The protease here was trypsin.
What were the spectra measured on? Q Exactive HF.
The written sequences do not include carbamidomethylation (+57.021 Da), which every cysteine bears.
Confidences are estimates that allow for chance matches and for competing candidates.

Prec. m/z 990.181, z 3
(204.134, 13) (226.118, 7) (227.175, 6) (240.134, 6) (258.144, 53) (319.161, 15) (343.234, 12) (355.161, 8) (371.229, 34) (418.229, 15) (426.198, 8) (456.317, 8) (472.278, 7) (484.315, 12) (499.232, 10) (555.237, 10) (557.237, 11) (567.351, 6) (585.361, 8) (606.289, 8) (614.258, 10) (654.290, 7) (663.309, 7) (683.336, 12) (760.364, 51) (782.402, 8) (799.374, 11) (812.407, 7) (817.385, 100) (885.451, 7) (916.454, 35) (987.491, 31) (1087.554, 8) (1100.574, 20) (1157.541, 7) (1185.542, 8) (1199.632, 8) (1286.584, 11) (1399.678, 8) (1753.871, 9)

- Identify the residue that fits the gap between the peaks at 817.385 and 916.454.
  The gap equals 99.069 and corresponds to valine (V), which has a residue mass of 99.068.

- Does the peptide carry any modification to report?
  Modifications to report: none.

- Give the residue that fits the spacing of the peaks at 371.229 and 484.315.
  Taking the difference yields 113.086, in agreement with leucine or isoleucine (L/I), residue mass 113.084.

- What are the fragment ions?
  204.134 is y2; 319.161 is y3; 418.229 is y4; 606.289 is y6; 663.309 is y7; 760.364 is y8; 817.385 is y9; 916.454 is y10; 987.491 is y11; 1100.574 is y12; 1199.632 is y13; 1753.871 is y18; 258.144 is b3; 371.229 is b4; 484.315 is b5; 585.361 is b6; 1087.554 is b11; 885.451 is b17(2+); 799.374 is y9-H2O; 240.134 is b3-H2O; 567.351 is b6-H2O; 812.407 is b16-NH3(2+); 343.234 is a4; 456.317 is a5; 226.118 is int(PQ); 227.175 is int(II); 355.161 is int(PQE); 426.198 is int(PQEA); 555.237 is int(PQEAE); 557.237 is int(PGGMVD)

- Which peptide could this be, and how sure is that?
  SGIILTSSAQEKPQEAEVIAVGPGGMVDGK
Probability: 99%

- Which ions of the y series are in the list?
  y2, y3, y4, y6, y7, y8, y9, y10, y11, y12, y13 and y18.

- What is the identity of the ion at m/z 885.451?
  m/z 885.451 is identified as b17(2+), representing the first 17 residues (SGIILTSSAQEKPQEAE), charge 2+.

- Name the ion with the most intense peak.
  The peak at m/z 817.385 comes from y9, that is, the last 9 residues (GPGGMVDGK), charge 1+.

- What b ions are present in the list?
  b3, b4, b5, b6, b11 and b17.